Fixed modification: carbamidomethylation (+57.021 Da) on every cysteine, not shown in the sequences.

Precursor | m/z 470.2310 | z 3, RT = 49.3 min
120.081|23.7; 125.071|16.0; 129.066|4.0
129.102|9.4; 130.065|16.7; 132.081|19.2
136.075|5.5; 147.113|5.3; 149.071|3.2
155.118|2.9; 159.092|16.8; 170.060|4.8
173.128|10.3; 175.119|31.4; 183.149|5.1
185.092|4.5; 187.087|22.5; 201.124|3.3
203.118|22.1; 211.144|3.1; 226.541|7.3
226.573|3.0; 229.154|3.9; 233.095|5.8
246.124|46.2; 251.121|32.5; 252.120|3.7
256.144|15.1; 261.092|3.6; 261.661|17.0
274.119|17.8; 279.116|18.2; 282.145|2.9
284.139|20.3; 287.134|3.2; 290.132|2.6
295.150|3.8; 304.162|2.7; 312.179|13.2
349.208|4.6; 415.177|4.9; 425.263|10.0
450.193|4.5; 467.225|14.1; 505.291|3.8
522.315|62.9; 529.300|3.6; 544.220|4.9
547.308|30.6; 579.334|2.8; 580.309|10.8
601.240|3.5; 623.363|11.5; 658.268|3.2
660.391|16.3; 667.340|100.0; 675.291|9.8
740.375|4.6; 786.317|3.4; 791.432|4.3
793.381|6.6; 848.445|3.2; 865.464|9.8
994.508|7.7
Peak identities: 522.315: y4 | 175.119: y1 | 284.139: b2 | 261.661: y4²⁺ | 159.092: imm. W | 256.144: a2 | 312.179: y2 | 623.363: y5 | 425.263: y3 | 865.464: y8 | 994.508: y9 | 544.220: b4 | 415.177: b3 | 505.291: y4-NH3 | 295.150: y2-NH3 | 601.240: b5 | 786.317: b7 | 658.268: b6 | 848.445: y8-NH3 | 287.134: int(GQT)
Possible sequences:
  PWMEGGQTPLHR (99%)
Mods: none
Molecular formula: C62H93N19O17S
Explained intensity: 31%
Cleavages seen: 10 of 11
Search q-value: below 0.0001
Species: Fervidobacterium pennivorans
Measured neutral mass: 1407.671 Da

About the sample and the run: This one is from Fervidobacterium pennivorans DSM 9078. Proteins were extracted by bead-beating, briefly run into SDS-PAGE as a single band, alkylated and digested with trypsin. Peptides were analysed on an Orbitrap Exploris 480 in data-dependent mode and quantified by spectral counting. The enzyme used for digestion was trypsin. Data were collected on Orbitrap Exploris 480.